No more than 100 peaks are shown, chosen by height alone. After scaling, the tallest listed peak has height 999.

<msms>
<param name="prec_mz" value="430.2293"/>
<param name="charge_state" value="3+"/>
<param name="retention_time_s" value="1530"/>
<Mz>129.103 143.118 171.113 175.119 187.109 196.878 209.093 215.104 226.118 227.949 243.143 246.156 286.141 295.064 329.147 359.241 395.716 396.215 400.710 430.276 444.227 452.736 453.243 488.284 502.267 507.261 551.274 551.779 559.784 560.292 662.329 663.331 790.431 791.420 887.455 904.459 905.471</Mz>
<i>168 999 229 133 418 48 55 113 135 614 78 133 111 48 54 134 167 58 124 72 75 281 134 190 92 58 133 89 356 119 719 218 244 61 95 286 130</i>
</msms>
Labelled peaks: 175.119: y1, 246.156: y2, 359.241: y3, 488.284: y4, 662.329: y5, 790.431: y6, 395.716: y6 2+, 904.459: y7, 452.736: y7 2+, 502.267: y8 2+, 559.784: y9 2+, 171.113: b2, 286.141: b3, 444.227: y7-NH3 2+, 551.274: y9-NH3 2+, 143.118: a2, 187.109: int DV-CO, 215.104: int DV, 243.143: int NK, 329.147: int DVN, 396.215: y6 2+ iso1, 551.779: y9-NH3 2+ iso1, 663.331: y5 iso1
Rank 1: GLDVNKC[+71.0371]EIAR
Confidence: 90%
Modifications: propionamide on C7; Formula: C53H93N17O18S; Monoisotopic mass: 1287.6605 Da; Intensity explained: 74%; Observed mass: 1287.666 Da; Residues whose order the peaks leave open: G1-L2

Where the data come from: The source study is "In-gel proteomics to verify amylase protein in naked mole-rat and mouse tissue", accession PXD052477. The study covers Mus musculus and Heterocephalus glaber. Sample details: extract: in-gel tryptic digest. Proteolysis was carried out with trypsin. Fragment spectra were generated by HCD and measured on Orbitrap Exploris 480.